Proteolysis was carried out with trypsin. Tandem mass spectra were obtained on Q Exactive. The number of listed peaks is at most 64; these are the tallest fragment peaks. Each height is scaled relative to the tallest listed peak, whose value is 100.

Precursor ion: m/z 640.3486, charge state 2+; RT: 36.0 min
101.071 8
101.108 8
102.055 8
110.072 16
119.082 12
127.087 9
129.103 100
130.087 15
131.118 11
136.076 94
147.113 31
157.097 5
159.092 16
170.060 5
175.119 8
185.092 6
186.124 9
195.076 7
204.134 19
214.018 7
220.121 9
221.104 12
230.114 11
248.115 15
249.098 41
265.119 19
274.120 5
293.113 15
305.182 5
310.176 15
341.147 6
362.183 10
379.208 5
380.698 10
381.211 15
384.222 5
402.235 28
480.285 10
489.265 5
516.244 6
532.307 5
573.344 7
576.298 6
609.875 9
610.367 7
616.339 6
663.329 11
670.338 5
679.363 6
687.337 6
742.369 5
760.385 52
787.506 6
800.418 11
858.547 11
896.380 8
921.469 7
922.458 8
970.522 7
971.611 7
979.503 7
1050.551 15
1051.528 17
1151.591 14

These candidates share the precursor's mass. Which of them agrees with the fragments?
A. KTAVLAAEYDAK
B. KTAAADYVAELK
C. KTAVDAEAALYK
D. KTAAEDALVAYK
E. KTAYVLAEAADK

Answer: D

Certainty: 99%
Peaks accounted for:
a_1: 101.108
immonium E: 102.055
y_1-H2O: 129.103
y_1-NH3: 130.087
immonium Y: 136.076
y_1: 147.113
y_2: 310.176
y_3: 381.211
y_4: 480.285
y_11^2+: 576.298
b_7: 687.337
b_8: 800.418
b_10: 970.522
y_9: 979.503
y_10: 1050.551
y_11: 1151.591
Likely interfering peptide: YEKEMTNYVPSSSPTGK (3+, m/z 639.97): y_2 204.134, b_2 293.113, y_3 305.182, y_4 402.235, y_5 489.265, y_7 663.329, y_8 760.385, b_7 896.380